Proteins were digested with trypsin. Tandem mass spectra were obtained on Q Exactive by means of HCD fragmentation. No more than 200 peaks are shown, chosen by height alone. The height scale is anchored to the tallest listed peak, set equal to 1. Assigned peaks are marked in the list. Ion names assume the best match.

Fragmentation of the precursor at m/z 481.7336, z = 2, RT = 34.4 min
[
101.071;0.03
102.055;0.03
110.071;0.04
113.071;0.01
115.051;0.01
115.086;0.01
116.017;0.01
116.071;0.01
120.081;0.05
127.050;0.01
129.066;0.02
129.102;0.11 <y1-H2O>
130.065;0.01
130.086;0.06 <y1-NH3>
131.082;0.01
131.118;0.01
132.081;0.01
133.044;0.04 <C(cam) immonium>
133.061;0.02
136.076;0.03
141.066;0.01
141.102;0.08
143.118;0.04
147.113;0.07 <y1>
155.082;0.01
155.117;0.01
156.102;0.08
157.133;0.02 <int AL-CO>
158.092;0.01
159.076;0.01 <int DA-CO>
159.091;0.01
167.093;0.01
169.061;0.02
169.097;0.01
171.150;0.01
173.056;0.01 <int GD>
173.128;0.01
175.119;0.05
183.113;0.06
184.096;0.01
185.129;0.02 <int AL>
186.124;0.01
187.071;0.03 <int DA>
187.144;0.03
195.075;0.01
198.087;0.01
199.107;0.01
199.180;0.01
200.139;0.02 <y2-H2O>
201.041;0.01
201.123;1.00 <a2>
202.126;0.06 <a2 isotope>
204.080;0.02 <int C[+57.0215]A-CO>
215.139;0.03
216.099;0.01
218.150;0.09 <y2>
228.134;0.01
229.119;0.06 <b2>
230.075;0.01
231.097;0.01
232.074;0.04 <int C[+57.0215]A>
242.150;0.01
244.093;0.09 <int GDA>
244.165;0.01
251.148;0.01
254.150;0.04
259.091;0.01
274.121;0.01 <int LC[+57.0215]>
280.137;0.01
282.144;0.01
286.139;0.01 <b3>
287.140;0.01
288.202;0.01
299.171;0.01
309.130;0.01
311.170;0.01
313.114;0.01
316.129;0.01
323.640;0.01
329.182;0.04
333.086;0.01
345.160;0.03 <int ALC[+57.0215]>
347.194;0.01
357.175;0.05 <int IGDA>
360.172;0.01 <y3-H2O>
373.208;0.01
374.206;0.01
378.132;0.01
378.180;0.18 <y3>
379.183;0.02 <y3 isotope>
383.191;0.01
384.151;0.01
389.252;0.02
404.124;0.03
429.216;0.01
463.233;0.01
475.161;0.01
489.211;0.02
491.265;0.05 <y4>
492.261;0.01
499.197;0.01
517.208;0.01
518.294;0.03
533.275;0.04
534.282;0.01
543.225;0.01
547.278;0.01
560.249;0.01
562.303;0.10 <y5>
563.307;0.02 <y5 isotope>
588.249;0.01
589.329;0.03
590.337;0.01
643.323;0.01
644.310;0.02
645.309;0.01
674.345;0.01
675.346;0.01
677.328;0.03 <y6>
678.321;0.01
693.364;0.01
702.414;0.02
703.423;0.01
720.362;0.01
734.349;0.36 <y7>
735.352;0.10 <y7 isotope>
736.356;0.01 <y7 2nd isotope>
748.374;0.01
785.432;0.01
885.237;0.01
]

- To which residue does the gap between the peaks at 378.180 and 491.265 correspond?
  The spacing of 113.085 matches leucine or isoleucine (L/I), whose residue mass is 113.084.

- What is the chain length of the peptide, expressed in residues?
  It contains 9 residues.

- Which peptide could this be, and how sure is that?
  1. DIGDALC[+57.0215]AK: firm